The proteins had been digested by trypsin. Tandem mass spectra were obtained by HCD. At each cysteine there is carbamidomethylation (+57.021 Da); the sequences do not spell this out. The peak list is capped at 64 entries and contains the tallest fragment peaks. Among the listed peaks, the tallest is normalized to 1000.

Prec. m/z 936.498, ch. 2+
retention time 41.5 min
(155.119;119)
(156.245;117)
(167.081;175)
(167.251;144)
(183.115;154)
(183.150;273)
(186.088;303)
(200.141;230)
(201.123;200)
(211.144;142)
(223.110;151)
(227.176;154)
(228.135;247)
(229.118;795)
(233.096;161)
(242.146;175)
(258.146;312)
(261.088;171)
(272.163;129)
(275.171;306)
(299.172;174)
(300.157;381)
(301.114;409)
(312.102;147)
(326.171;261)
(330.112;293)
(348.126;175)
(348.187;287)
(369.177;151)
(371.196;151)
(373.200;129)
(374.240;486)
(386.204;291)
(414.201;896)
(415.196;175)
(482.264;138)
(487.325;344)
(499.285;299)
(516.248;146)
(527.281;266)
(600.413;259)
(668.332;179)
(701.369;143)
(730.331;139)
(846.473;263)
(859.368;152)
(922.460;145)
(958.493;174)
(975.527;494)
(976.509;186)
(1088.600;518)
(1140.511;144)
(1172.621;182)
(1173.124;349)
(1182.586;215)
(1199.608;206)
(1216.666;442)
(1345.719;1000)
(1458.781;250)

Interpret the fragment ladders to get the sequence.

The uncharged mass of the precursor at m/z 936.498 (2+) is 1870.981 Da.

y series, read from the C-terminus, starting from water plus a proton (19.018):
y2 275.171: +256.153 = perhaps K + Q (order unknown)
y3 374.240: +99.069 = V
y4 487.325: +113.085 = L/I
y5 600.413: +113.088 = L/I
y7 846.473: +246.060 = perhaps D + M (order unknown)
y8 975.527: +129.054 = E
y9 1088.600: +113.073 = L/I
y10 1216.666: +128.066 = Q
y11 1345.719: +129.053 = E
The whole peptide (MH+) lies 526.27 above the last y ion, matching an open gap

b ions in order from the N-terminus, measured from a proton (1.007):
b2 229.118: +228.111 = perhaps D + L/I, or E + V, or M + P (order unknown)
b3 300.157: +71.039 = A
b4 414.201: +114.044 = N
b5 527.281: +113.080 = L/I

The steps fix <gap 228.111>ANLEQLE<gap 246.060>LLV<gap 256.153>, where a mass stands for residues that they leave open. L stands for leucine or isoleucine, which have the same mass.

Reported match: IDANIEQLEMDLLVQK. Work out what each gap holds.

Gap 228.111 -> ID (228.111)
Gap 246.060 -> MD (246.067)
Gap 256.153 -> QK (256.154)
Peptide mass: 1870.971 Da (calculated).

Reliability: 99%
Matched peaks: y2 +QK at 275.171, y3 +V at 374.240, y4 +L at 487.325, y5 +L at 600.413, y7 +MD at 846.473, y8 +E at 975.527, y9 +L at 1088.600, y10 +Q at 1216.666, y11 +E at 1345.719, y12 +I at 1458.781, b2 +ID at 229.118, b3 +A at 300.157, b4 +N at 414.201, b5 +I at 527.281, y2-NH3 at 258.146, y8-NH3 at 958.493, b10-NH3 at 1140.511, a2 at 201.123, a3 at 272.163, a4 at 386.204, a5 at 499.285, internal AN at 186.088, internal NI-CO at 200.141, internal LL at 227.176, internal NI at 228.135, internal ANI at 299.172, internal DAN at 301.114, internal IEQ at 371.196